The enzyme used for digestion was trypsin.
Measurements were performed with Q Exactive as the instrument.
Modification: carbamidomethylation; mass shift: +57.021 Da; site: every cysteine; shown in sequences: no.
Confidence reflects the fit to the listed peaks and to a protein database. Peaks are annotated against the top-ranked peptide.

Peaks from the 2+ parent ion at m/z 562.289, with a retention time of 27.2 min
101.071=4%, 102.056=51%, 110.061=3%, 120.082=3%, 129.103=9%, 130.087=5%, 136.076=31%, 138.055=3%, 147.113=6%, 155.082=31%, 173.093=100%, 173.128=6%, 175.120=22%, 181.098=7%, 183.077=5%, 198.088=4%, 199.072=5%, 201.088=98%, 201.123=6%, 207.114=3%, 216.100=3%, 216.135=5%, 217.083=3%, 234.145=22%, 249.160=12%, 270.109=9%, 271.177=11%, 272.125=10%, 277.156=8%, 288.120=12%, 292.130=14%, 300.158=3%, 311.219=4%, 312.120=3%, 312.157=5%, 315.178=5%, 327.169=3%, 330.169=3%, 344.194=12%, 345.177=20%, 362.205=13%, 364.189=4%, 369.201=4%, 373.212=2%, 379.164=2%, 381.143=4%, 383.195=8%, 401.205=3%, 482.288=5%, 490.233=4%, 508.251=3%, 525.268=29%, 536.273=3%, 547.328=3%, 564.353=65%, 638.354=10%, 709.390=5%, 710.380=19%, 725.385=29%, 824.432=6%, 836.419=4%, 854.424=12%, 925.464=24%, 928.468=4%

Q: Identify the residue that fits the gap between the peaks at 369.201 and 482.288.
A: The residue mass of leucine or isoleucine (L/I) is 113.084, which matches the gap of 113.087.

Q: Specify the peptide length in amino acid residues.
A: 10 residues.

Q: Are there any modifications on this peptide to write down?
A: None to report.

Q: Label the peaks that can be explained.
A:
- 175.120: y(1)
- 369.201: y(3)
- 482.288: y(4)
- 710.380: y(6)
- 201.088: b(2)
- 300.158: b(3)
- 183.077: b(2)-H2O
- 173.093: a(2)
- 102.056: Imm-E

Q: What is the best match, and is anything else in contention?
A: AEVNPMLGHR
Chance of being right: 0.99
Alternatives: none
Probable second peptide in the scan: AEAESLYQSK, 2+, precursor 563.28. Ions: y(1) 147.113, y(2) 234.145, b(3) 272.125, y(3) 362.205, y(4) 525.268, y(5) 638.354, y(6) 725.385, y(7) 854.424, y(8) 925.464